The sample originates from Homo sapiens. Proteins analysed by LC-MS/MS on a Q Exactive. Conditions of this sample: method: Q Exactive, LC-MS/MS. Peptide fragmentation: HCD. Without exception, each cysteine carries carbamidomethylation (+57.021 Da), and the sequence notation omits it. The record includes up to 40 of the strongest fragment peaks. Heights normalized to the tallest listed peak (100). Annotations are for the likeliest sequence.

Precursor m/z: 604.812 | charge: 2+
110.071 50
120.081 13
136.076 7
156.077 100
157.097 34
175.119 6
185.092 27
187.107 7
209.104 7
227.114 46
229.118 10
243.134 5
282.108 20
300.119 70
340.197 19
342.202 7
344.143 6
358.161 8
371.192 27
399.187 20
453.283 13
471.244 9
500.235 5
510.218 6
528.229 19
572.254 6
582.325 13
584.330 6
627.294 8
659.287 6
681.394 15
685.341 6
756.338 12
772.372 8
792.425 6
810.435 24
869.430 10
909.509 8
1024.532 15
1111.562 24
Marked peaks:
y1 +H 156.077
y2 +A 227.114
y3 +L 340.197
y4 +L 453.283
y5 +E 582.325
y6 +V 681.394
y7 +E 810.435
y8 +V 909.509
y9 +D 1024.532
y10 +S 1111.562
b2 +PS 185.092
b3 +D 300.119
b4 +V 399.187
b5 +E 528.229
b6 +V 627.294
b7 +E 756.338
b8 +L 869.430
y2-H2O 209.104
y7-H2O 792.425
b3-H2O 282.108
b5-H2O 510.218
a2 157.097
a4 371.192
a5 500.235
internal VE 229.118
internal EL 243.134
internal VEL 342.202
internal DVE 344.143
internal EVE 358.161
internal EVEL 471.244
immonium H 110.071
First choice: PSDVEVELLAH - 99%
Modified residues: none | Theoretical neutral mass: 1207.6085 Da | Explained intensity: 91% | Bond coverage: 10 of 10 | Taxon: Homo sapiens | Order taken from the database: none